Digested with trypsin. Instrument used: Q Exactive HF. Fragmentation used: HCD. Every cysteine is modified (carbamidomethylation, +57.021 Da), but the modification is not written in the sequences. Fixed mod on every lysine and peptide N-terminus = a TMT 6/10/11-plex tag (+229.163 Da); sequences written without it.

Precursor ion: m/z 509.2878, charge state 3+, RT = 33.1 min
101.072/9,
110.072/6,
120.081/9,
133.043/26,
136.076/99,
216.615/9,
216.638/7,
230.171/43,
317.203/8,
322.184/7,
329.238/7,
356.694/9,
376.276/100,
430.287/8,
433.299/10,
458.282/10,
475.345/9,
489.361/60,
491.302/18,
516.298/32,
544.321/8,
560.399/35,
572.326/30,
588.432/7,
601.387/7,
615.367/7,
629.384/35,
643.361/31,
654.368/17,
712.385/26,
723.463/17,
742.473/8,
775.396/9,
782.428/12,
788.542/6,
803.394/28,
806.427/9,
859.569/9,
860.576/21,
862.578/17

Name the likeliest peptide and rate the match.
VENACYALK
Chance of being right: 0.99

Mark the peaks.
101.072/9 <unassigned>,
110.072/6 <unassigned>,
120.081/9 <unassigned>,
133.043/26 <immonium C(cam)>,
136.076/99 <immonium Y>,
216.615/9 <unassigned>,
216.638/7 <unassigned>,
230.171/43 <whole tag>,
317.203/8 <unassigned>,
322.184/7 <unassigned>,
329.238/7 <b1>,
356.694/9 <unassigned>,
376.276/100 <y1>,
430.287/8 <a2>,
433.299/10 <unassigned>,
458.282/10 <b2>,
475.345/9 <unassigned>,
489.361/60 <y2>,
491.302/18 <unassigned>,
516.298/32 <unassigned>,
544.321/8 <unassigned>,
560.399/35 <y3>,
572.326/30 <b3>,
588.432/7 <unassigned>,
601.387/7 <unassigned>,
615.367/7 <a4>,
629.384/35 <unassigned>,
643.361/31 <b4>,
654.368/17 <unassigned>,
712.385/26 <unassigned>,
723.463/17 <y4>,
742.473/8 <unassigned>,
775.396/9 <a5>,
782.428/12 <unassigned>,
788.542/6 <unassigned>,
803.394/28 <b5>,
806.427/9 <unassigned>,
859.569/9 <unassigned>,
860.576/21 <unassigned>,
862.578/17 <unassigned>